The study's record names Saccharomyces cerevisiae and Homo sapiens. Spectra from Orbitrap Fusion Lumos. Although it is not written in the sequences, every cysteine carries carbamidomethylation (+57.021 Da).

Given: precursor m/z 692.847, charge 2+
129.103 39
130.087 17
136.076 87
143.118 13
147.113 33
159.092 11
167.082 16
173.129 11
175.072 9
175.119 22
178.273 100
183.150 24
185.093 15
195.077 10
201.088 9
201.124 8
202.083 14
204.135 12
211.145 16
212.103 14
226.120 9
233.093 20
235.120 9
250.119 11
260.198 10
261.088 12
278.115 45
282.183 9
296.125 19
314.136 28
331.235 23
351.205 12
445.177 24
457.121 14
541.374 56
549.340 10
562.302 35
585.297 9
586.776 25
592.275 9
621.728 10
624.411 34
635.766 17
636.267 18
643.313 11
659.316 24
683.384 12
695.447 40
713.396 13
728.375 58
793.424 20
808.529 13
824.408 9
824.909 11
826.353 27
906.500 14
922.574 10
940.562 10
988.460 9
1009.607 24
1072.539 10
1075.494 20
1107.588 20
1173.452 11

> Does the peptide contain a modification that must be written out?
Yes, it bears phosphorylation on T7.

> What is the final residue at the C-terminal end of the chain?
That is lysine (K).

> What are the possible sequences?
YNSNLAT[Phospho]PIAIK - 0.99

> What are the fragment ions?
129.103 -> y1-H2O, 130.087 -> y1-NH3, 136.076 -> immonium Y, 147.113 -> y1, 250.119 -> a2, 260.198 -> y2, 261.088 -> b2-NH3, 278.115 -> b2, 282.183 -> internal-PIA, 331.235 -> y3, 541.374 -> y5, 592.275 -> b5, 624.411 -> y6-H3PO4, 695.447 -> y7-H3PO4, 793.424 -> y7, 808.529 -> y8-H3PO4, 922.574 -> y9-H3PO4, 1009.607 -> y10-H3PO4, 1107.588 -> y10

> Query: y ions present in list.
y1, y2, y3, y5, y7 and y10.

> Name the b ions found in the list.
b2 and b5.

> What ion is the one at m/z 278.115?
Identity of m/z 278.115: b2 - the first 2 residues (YN), charge 1+.